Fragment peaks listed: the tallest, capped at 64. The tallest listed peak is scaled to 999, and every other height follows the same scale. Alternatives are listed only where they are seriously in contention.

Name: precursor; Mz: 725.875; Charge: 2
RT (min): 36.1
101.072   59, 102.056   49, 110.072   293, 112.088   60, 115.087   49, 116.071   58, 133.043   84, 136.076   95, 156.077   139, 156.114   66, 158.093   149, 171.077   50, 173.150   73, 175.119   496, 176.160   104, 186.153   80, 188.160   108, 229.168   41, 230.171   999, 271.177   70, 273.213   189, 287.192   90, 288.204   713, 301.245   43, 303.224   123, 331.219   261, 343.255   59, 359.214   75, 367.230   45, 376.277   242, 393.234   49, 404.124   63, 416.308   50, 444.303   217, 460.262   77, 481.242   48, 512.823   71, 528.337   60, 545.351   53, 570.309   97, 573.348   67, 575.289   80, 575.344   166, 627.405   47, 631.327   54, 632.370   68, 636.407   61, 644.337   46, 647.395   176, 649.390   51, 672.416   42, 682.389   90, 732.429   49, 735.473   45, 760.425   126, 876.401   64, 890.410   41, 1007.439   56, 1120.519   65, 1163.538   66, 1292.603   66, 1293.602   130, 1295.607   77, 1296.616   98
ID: (tmt)-TLMGQC(cam)QDLR
Posterior probability: 99%
PTMs: a TMT 6/10/11-plex tag on the N-terminus and carbamidomethylation on C6
Chemical formula: C56[13C]4H104N17[15N]O19S2
Calculated mass: 1449.7271 Da
Share of listed intensity explained: 53%
Backbone bonds with an ion: 7 of 9
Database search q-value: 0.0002
Order not fixed by the main ion series: C6-D8
Explained peaks:
- 101.072: imm Q
- 112.088: imm R-NH3
- 133.043: imm C(cam)
- 158.093: y1-NH3
- 175.119: y1
- 230.171: intact tag
- 271.177: y2-NH3
- 288.204: y2
- 303.224: a1
- 331.219: b1
- 404.124: int C(cam)QD
- 416.308: a2
- 444.303: b2
- 575.344: b3
- 632.370: b4
- 732.429: a5
- 760.425: b5
- 876.401: y7
- 1007.439: y8
- 1120.519: y9
- 1163.538: b8

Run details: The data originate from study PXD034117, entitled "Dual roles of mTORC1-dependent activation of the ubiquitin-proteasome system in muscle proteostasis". The sample was sourced from Mus musculus. Sample details: material: skeletal muscle. The peptides come from proteins digested with trypsin. Measurements were performed with Q Exactive HF as the instrument.